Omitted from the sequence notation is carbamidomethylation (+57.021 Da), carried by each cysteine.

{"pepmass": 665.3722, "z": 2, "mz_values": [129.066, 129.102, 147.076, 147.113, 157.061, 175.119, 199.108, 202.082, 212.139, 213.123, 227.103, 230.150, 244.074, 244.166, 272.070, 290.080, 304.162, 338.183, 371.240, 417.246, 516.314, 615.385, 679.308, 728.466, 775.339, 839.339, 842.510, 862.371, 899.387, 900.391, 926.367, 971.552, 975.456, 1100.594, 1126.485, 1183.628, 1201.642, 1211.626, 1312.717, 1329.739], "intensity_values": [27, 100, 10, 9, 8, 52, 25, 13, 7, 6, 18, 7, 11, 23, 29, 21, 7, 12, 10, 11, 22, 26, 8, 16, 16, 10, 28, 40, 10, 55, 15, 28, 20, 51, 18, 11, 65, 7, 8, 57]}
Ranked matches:
- KTEENLVVIER, secure, 99%
Elemental formula: C57H100N16O20
Matched intensity: 43%
Backbone bonds with an ion: 10 of 10
Neutral mass: 1328.730 Da
Stretches of unproven order: none
Peak annotations:
175.119	y(1)
212.139	b(2)-H2O
213.123	b(2)-NH3
230.150	b(2)
304.162	y(2)
417.246	y(3)
516.314	y(4)
615.385	y(5)
728.466	y(6)
842.510	y(7)
971.552	y(8)
1100.594	y(9)
1183.628	y(10)-H2O
1201.642	y(10)
1329.739	prec

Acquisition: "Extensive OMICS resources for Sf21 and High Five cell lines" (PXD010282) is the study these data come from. Organisms in this study: Spodoptera frugiperda and Trichoplusia ni. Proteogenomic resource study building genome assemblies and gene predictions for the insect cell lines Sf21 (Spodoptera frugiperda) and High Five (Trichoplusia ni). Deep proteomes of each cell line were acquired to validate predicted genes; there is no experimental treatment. Sample conditions: strain: Sf21; material: cells; extract: tryptic peptides, high pH reversed-phase prefractionated; method: MaxQuant Andromeda peak list, HCD FTMS. The proteins underwent trypsin digestion. Note that fragments of known charge are reported as if singly charged.